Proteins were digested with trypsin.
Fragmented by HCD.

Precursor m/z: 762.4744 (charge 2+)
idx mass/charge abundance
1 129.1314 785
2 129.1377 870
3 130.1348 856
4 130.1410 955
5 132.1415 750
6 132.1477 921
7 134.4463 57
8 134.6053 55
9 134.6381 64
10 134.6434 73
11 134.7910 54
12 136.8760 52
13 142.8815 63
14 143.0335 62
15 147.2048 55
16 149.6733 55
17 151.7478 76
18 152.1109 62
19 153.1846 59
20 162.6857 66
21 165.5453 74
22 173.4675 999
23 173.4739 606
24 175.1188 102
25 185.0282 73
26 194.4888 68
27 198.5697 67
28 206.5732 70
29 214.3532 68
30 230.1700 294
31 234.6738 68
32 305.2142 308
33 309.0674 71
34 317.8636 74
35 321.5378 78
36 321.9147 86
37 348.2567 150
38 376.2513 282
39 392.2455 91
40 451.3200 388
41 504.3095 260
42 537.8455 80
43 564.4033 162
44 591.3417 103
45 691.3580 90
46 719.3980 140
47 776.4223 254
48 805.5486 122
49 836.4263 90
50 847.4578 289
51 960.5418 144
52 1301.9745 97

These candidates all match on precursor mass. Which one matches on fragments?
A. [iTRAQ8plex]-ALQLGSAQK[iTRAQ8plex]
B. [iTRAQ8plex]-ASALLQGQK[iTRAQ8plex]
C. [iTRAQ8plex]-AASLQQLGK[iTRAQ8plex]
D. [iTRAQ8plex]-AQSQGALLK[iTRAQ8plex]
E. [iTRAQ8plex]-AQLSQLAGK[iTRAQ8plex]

[iTRAQ8plex]-AQSQGALLK[iTRAQ8plex], choice D. b and y ions matched to peaks: 2 for A, 2 for B, 2 for C, 10 for D and 3 for E.

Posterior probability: 99%
Peak labels: 451.3200 (y1), 305.2142 (tag ion), 847.4578 (b6), 376.2513 (b1), 504.3095 (b2), 776.4223 (b5), 564.4033 (y2), 348.2567 (a1), 960.5418 (b7), 719.3980 (b4), 805.5486 (y5), 591.3417 (b3)